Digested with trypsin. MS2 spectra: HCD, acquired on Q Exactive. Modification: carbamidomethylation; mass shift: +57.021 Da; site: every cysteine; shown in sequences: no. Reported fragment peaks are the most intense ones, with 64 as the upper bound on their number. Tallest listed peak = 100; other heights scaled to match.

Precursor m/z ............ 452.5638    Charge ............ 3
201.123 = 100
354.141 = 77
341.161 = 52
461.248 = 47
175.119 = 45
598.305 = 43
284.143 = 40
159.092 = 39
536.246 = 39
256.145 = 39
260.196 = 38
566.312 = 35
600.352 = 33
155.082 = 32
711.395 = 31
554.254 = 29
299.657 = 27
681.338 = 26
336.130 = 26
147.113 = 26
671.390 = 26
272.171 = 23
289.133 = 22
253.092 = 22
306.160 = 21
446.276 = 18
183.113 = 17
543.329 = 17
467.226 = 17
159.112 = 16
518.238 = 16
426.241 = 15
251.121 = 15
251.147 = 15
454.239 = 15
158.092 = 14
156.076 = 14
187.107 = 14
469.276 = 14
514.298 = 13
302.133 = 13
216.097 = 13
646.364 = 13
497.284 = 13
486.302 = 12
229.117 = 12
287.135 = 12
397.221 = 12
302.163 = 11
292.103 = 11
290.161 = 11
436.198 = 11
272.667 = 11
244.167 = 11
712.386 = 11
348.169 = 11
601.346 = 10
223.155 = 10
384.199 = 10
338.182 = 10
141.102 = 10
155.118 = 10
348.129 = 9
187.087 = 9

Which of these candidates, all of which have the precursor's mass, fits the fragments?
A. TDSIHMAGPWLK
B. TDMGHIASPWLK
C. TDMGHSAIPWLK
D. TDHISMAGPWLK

Which one? D, TDHISMAGPWLK. Compare the matched b and y ions: 8 for A, 6 for B, 6 for C and 10 for D.

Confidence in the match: 99%
Labelled peaks: y1 +K (147.113), y2 +L (260.196), y3 +W (446.276), y4 +P (543.329), y4²⁺ (272.171), y5 +G (600.352), y6 +A (671.390), b3 +TDH (354.141), b4 +I (467.226), b5 +S (554.254), b3-H2O (336.130), b5-H2O (536.246), HIS internal (338.182), GPW internal (341.161), PWL internal (397.221), Imm-W (159.092)